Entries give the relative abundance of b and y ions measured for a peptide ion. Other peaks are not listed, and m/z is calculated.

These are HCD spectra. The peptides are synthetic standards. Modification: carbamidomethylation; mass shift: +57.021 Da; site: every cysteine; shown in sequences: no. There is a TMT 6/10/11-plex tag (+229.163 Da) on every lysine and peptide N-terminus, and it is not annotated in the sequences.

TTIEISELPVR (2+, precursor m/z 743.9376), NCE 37
(674.392 100) b4
(484.324 96) y4
(1003.551 80) b7
(175.119 77) y1
(432.266 47) b2
(813.483 46) y7
(787.476 41) b5
(545.350 38) b3
(1156.657 38) y10
(331.218 37) b1
(371.240 35) y3
(942.525 34) y8
(874.508 33) b6
(1116.635 31) b8
(1055.609 24) y9
(700.399 22) y6
(1312.756 14) b10
(613.367 8) y5
(1213.688 6) b9
(274.187 3) y2

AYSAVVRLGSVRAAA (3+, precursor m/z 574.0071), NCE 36
(574.331 100) y6
(622.340 4) b4
(721.408 4) b5
(631.352 3) y7
(744.436 3) y8
(488.793 2) b7++
(710.407 2) y14++
(551.303 1) b3
(573.845 1) b9++
(617.361 1) b10++
(666.896 1) b11++

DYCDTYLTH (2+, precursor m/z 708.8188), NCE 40
(156.077 100) y1
(783.318 48) b4
(884.366 27) b5
(257.124 25) y2
(345.197 22) b1
(508.260 12) b2
(1047.429 12) b6
(668.291 8) b3
(1160.513 3) b7
(370.208 2) y3

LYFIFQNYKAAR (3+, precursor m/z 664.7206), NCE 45
(506.318 100) b2
(653.386 99) b3
(343.254 76) b1
(175.119 57) y1
(766.470 42) b4
(1226.684 19) y8
(317.193 15) y3
(913.539 12) b5
(951.557 11) y6
(1079.616 10) y7
(1339.768 10) y9
(246.156 6) y2
(613.846 6) y8++
(674.451 6) y4
(837.514 6) y5
(1486.837 6) y10
(1041.597 5) b6
(1155.640 4) b7
(540.312 3) y7++
(670.388 3) y9++
(743.922 3) y10++
(825.454 3) y11++
(337.729 2) y4++
(419.261 2) y5++
(476.282 2) y6++
(909.521 2) b11++
(1318.703 2) b8
(1649.900 2) y11

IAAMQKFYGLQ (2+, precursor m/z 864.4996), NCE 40
(343.254 100) b1
(414.291 89) b2
(485.328 87) b3
(551.346 50) b6++
(616.369 48) b4
(744.428 40) b5
(734.923 37) b9++
(624.881 35) b7++
(706.412 25) b8++
(984.572 13) y6
(1314.708 7) y9
(791.465 6) b10++
(147.076 5) y1
(1243.671 5) y8
(1385.745 5) y10
(1112.630 4) y7

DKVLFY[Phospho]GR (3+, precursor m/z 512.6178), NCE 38
(531.342 100) b5++
(457.807 97) b4++
(681.367 68) b7++
(596.328 61) y7++
(401.265 60) b3++
(345.197 47) b1
(175.119 39) y1
(351.731 38) b2++
(735.323 38) y5
(652.856 34) b6++
(622.238 31) y4
(834.391 18) y6
(475.170 13) y3
(232.140 7) y2
(702.455 2) b2
(801.523 2) b3
(914.608 2) b4

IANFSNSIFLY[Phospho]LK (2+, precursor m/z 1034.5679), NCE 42
(376.276 100) y1
(343.254 85) b1
(528.334 72) b3
(414.291 66) b2
(489.360 46) y2
(963.510 34) b7
(732.389 31) y3
(992.542 29) y5
(675.403 28) b4
(876.478 28) b6
(762.435 24) b5
(1076.594 24) b8
(1223.662 20) b9
(845.474 19) y4
(1336.746 11) b10

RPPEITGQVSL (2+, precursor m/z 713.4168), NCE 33
(554.819 100) b8++
(604.353 72) b9++
(647.869 50) b10++
(219.134 21) y2
(386.271 19) b1
(1108.631 12) b8
(1040.562 6) y10
(490.790 5) b7++
(709.419 5) b4
(132.102 4) y1
(462.279 4) b6++
(1207.700 4) b9
(318.202 3) y3
(822.503 3) b5
(980.573 3) b7
(411.755 2) b5++
(923.551 2) b6

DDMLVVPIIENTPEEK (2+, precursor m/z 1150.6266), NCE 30
(902.485 100) b6
(1398.768 69) y10
(803.417 64) b5
(731.414 32) y4
(704.349 29) b4
(460.224 17) b2
(1497.836 14) y11
(591.265 11) b3
(1075.547 11) y7
(376.276 9) y1
(946.504 9) y6
(1188.631 8) y8
(505.318 6) y2
(832.461 6) y5
(1112.622 6) b8
(1596.905 6) y12
(345.197 5) b1
(1225.706 4) b9
(1841.029 4) y14
(1354.749 3) b10
(699.888 2) y10++
(1301.715 2) y9
(1569.840 2) b12

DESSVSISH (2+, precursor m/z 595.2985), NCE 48
(156.077 100) y1
(648.304 86) b4
(561.272 36) b3
(474.240 30) b2
(243.109 25) y2
(345.197 25) b1
(747.372 25) b5
(834.404 18) b6